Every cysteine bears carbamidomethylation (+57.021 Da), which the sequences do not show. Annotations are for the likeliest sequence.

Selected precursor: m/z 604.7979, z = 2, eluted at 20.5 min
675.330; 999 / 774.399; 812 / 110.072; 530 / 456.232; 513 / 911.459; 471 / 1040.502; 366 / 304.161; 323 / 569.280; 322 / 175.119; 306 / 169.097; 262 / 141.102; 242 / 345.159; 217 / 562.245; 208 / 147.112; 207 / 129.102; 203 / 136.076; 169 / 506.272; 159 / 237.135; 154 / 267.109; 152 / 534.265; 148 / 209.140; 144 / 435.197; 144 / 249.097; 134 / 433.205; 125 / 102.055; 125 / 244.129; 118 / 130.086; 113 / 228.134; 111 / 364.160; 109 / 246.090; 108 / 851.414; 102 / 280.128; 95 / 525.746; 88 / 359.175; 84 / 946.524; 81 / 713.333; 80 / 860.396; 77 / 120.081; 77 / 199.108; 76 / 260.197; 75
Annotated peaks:
175.119,y1 +R
304.161,y2 +E
433.205,y3 +E
562.245,y4 +E
675.330,y5 +I
774.399,y6 +V
911.459,y7 +H
456.232,y7^2
1040.502,y8 +E
569.280,y9^2 +P
169.097,b2 +AP
435.197,b4 +EH
534.265,b5 +V
280.128,b3-H2O
141.102,a2
506.272,a5
209.140,internal HV-CO
237.135,internal HV
249.097,internal EH-H2O
267.109,internal EH
364.160,internal PEH
102.055,E immonium
110.072,H immonium
Sequences that fit:
#1 APEHVIEEER	0.99
Elemental formula: C51H81N15O19; Calculated mass: 1207.5833 Da; Intensity explained: 78%; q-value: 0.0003; Protein: Valine--tRNA ligase (valS, A0AAP3YCN2); Taxon: Bacillus amyloliquefaciens

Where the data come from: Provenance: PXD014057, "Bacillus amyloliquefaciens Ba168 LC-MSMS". Sample source (organism): Bacillus amyloliquefaciens. Shotgun proteomic profiling of the secreted proteins of the biocontrol strain Bacillus amyloliquefaciens Ba168 to identify antimicrobial proteins active against apple blue mold (Penicillium expansum). A single culture supernatant protein sample was analysed; no comparative groups. Experimental condition: strain: Ba168 (CGMCC 6462); material: culture supernatant proteins; medium: inorganic nitrogen medium (glucose, ammonium sulfate); time: 72 h; extract: ammonium sulfate precipitate, tryptic digest. Proteolysis was carried out with trypsin. The mass spectrometer used for acquisition was Q Exactive.